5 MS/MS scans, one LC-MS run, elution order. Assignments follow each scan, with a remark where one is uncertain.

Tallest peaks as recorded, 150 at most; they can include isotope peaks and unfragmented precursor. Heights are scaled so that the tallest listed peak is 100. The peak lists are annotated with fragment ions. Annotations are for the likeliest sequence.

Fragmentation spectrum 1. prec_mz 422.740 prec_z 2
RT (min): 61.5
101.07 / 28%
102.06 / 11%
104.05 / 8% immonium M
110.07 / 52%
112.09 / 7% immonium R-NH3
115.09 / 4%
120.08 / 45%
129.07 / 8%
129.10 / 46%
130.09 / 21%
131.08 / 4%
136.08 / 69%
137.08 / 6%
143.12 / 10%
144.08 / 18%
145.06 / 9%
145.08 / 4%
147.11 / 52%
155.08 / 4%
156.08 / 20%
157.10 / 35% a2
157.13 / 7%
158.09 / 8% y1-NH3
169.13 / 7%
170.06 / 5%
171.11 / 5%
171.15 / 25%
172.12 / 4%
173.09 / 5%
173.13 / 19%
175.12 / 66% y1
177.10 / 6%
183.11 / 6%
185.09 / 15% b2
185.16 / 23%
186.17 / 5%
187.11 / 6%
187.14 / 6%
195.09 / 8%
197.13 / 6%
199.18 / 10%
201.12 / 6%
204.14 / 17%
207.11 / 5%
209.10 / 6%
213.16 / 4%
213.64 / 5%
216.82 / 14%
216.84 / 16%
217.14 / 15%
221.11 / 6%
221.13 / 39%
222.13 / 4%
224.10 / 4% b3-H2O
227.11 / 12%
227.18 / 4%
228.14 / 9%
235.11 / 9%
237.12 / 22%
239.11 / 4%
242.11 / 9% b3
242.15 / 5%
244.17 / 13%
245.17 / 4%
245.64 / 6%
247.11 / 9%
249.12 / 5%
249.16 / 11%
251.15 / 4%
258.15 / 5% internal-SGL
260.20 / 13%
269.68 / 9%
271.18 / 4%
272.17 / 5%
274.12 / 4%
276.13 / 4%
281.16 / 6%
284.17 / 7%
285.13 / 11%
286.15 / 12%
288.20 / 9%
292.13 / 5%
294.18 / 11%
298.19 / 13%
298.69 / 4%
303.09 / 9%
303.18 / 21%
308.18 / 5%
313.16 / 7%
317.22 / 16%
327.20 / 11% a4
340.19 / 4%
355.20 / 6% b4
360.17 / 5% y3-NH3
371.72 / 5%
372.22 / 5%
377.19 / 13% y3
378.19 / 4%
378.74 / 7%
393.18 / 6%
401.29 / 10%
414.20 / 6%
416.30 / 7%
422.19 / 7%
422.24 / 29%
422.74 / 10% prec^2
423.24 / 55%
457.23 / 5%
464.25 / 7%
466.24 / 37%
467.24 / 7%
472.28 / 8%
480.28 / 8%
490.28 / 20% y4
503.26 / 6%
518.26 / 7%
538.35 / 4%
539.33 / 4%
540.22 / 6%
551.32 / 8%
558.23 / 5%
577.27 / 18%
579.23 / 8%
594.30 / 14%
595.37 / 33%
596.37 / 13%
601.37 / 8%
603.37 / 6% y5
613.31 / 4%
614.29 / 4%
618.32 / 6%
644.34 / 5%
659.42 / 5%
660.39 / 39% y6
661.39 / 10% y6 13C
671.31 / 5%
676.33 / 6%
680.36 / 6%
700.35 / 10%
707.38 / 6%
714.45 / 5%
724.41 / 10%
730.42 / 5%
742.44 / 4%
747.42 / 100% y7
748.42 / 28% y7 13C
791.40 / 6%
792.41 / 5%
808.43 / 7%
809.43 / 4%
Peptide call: PSGLIMAR (almost certain, 99%)

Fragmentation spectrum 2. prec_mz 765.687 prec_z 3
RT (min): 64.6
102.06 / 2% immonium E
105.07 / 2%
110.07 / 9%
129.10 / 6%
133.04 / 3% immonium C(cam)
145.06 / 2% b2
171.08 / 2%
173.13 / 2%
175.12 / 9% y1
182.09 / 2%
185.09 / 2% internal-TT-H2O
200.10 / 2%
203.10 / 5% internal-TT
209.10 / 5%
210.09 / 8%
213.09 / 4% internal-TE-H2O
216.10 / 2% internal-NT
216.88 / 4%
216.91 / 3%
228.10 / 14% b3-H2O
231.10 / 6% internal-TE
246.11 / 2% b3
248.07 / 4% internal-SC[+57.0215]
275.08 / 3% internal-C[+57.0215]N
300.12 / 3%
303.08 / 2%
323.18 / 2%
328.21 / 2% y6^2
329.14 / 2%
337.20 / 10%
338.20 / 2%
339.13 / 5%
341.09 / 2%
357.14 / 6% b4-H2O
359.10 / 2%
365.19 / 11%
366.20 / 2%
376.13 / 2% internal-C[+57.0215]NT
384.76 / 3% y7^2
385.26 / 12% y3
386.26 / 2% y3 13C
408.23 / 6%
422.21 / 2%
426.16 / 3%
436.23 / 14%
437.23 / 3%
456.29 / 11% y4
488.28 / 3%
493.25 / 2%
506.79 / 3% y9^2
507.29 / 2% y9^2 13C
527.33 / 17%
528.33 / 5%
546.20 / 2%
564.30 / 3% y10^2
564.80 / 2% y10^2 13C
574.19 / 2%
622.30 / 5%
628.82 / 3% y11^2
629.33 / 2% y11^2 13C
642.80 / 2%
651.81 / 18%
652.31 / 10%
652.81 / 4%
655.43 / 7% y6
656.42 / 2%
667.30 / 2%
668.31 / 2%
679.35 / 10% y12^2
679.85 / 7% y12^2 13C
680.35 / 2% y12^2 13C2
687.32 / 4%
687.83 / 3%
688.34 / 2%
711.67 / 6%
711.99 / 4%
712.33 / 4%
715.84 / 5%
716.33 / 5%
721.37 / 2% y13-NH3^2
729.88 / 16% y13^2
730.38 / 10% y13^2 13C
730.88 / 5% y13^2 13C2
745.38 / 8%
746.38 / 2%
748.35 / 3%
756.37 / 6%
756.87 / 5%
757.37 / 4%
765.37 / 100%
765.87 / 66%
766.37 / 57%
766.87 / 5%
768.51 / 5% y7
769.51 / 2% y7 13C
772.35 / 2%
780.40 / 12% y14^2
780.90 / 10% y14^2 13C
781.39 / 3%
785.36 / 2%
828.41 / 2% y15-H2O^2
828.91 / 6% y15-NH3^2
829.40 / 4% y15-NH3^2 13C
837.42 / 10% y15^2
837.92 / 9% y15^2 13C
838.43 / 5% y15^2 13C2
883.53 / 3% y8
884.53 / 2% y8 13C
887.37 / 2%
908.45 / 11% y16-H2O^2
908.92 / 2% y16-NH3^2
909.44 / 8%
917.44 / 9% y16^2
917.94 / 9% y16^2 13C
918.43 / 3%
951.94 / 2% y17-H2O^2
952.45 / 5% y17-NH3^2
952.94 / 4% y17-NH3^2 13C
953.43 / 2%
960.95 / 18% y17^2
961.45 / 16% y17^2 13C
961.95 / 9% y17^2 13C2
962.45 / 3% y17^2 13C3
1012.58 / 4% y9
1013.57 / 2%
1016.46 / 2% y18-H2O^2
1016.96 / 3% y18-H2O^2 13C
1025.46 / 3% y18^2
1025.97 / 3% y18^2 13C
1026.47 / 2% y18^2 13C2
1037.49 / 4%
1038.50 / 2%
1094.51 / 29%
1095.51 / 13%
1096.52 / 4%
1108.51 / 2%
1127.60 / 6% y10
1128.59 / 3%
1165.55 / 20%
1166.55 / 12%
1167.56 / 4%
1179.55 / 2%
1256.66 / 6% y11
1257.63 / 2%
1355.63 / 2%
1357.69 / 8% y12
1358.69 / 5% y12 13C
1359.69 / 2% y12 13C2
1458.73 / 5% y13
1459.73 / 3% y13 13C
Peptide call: GSTESC[+57.0215]NTTTEDEDLK[+14.0157]GAPLR (less likely, 25%); something else (more likely than not, 75%)

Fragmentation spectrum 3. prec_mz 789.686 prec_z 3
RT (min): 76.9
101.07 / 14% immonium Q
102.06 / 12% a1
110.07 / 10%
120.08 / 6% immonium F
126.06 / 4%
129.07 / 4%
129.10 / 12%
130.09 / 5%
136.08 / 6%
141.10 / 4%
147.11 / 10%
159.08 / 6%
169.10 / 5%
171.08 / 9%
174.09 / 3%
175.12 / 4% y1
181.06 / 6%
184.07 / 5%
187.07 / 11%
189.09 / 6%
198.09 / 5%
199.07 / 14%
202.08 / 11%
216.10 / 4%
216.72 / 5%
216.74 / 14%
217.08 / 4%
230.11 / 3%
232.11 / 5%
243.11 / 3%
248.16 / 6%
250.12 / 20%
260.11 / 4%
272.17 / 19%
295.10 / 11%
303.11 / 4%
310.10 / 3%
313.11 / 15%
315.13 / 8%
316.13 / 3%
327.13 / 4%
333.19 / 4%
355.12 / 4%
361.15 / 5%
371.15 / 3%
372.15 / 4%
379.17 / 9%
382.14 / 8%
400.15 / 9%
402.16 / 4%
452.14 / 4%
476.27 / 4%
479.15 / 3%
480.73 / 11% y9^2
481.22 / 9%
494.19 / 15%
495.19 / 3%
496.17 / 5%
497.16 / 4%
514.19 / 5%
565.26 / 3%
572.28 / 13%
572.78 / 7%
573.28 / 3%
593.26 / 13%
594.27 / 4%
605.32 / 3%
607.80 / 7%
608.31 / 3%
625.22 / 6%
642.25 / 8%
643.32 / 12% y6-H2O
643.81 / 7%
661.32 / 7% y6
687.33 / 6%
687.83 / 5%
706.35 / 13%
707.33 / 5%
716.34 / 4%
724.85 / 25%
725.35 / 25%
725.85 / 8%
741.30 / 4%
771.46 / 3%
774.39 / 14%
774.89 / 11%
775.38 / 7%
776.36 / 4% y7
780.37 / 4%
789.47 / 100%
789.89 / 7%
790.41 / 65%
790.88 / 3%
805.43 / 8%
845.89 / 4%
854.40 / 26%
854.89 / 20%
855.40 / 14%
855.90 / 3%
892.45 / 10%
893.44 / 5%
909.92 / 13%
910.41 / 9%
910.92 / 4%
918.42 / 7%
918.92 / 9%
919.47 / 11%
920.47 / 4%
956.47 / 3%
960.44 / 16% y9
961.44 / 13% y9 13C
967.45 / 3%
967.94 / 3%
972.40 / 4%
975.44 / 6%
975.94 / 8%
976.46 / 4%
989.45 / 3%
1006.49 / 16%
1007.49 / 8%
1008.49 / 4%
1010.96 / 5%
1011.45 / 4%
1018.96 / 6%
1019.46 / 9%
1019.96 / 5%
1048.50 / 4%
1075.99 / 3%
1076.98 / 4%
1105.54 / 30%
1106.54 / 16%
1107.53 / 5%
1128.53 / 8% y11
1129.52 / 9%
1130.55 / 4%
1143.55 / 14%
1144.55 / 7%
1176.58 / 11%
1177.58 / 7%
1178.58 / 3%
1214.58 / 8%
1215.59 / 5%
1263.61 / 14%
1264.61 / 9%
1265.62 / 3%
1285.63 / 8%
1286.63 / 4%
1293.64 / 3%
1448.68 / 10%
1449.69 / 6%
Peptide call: ETSSPGTDDVFTPAPSDSPSSQR at M+2 (about even, 60%); something else (about even, 40%)

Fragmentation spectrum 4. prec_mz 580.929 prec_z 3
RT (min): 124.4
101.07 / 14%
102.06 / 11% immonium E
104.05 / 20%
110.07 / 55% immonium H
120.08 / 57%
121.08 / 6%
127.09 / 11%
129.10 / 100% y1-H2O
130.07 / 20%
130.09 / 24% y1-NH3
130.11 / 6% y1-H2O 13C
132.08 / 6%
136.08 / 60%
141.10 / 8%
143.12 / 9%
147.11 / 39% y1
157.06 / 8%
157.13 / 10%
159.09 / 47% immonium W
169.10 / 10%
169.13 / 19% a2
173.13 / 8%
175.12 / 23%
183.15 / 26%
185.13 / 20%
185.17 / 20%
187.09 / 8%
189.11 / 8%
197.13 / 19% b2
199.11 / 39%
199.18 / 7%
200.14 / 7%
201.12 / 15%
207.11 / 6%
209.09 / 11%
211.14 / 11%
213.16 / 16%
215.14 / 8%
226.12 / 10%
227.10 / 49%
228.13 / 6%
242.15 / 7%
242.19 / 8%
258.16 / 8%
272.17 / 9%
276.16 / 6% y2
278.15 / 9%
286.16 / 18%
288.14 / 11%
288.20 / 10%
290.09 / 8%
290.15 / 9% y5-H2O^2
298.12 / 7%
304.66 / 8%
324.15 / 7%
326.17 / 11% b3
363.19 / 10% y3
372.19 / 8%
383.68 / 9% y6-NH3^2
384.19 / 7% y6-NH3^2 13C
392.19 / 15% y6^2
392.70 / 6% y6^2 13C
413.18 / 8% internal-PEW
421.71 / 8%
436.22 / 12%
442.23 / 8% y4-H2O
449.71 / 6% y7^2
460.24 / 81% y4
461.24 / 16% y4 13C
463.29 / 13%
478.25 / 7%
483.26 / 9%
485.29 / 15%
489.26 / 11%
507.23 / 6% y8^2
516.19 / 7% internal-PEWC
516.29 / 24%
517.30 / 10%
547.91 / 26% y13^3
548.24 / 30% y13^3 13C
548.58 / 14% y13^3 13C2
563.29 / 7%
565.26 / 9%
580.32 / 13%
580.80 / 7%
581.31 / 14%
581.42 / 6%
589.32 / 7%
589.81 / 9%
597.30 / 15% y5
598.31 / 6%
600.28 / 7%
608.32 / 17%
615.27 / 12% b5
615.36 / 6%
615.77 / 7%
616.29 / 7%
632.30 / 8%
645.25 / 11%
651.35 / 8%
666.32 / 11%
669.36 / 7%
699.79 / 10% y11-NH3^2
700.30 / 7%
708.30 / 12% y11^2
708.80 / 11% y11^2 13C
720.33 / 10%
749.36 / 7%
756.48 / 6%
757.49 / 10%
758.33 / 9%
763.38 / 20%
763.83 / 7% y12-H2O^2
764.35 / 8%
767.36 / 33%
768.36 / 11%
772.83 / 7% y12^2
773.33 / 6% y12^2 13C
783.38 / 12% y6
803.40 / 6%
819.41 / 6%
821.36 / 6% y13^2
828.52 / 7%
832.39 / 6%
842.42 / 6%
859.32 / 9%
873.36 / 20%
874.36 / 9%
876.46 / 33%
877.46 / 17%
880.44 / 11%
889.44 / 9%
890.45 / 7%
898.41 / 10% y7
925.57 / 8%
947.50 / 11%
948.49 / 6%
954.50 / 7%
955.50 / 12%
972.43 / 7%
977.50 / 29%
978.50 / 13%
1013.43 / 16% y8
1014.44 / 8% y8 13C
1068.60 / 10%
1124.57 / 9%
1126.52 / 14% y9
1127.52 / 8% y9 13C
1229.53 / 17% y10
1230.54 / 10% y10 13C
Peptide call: VPEWCLDDWHPSEK (almost certain, 99%)

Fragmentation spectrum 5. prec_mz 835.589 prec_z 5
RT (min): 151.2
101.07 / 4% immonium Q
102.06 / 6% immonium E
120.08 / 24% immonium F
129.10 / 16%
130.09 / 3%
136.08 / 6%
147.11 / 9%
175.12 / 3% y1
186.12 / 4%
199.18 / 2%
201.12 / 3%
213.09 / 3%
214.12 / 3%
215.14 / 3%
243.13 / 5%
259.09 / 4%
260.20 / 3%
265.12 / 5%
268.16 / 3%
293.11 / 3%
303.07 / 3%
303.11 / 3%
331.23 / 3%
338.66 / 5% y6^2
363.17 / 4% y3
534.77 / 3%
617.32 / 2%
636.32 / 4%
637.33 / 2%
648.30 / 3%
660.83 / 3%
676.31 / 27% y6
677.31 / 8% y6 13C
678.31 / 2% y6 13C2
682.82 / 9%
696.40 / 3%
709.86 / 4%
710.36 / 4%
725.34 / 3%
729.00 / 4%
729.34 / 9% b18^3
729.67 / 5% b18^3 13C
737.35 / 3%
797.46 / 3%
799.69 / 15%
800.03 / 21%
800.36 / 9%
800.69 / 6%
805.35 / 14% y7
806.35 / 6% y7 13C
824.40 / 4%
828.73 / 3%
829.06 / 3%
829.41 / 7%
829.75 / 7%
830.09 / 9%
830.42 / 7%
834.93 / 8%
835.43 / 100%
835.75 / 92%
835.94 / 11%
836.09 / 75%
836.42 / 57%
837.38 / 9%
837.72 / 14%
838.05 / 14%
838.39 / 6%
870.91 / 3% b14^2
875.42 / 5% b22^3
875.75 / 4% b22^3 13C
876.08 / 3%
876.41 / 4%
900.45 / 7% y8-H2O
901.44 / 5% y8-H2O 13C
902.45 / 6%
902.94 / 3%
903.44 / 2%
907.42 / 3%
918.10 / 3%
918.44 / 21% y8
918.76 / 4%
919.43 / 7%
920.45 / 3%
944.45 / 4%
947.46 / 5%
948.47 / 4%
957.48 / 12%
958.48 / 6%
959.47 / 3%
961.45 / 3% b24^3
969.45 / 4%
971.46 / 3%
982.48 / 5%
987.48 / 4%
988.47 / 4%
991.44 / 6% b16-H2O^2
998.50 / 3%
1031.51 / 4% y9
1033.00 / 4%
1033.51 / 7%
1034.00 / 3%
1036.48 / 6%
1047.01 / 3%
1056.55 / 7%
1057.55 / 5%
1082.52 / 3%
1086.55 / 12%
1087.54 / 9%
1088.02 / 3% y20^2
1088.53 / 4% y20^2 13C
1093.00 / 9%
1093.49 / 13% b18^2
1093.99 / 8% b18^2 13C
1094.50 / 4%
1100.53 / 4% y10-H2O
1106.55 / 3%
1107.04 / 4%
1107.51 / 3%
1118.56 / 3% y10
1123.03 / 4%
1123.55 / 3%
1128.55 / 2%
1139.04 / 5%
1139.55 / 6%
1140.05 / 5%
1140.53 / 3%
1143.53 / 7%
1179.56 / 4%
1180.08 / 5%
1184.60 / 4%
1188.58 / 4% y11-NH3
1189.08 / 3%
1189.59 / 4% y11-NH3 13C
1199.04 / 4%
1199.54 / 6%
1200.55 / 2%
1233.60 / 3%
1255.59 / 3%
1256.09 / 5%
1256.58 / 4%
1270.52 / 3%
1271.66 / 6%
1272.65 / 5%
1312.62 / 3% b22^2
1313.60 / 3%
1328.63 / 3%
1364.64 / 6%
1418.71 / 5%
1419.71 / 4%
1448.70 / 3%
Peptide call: KTQQ[+0.9840]FFDEAELHHQQMADPDLLEESSSLLEPSEMGR (less likely, 30%); KTQ[+0.9840]QFFDEAELHHQQMADPDLLEESSSLLEPSEMGR (less likely, 25%); KTQQFFDEAELHHQ[+0.9840]QMADPDLLEESSSLLEPSEMGR (less likely, 20%); KTQQFFDEAELHHQQMADPDLLEESSSLLEPSEMGR at M+1 (less likely, 5%); something else (less likely, 20%)

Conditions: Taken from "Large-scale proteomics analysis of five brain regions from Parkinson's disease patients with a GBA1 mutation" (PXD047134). This one is from Homo sapiens. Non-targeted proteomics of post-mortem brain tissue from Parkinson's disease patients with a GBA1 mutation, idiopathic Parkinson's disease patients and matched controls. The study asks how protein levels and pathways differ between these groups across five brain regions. Conditions of this sample: material: brain tissue; clinical group: idiopathic Parkinson's disease. The peptides come from proteins digested with trypsin. MS2 spectra: HCD, acquired on Q Exactive HF.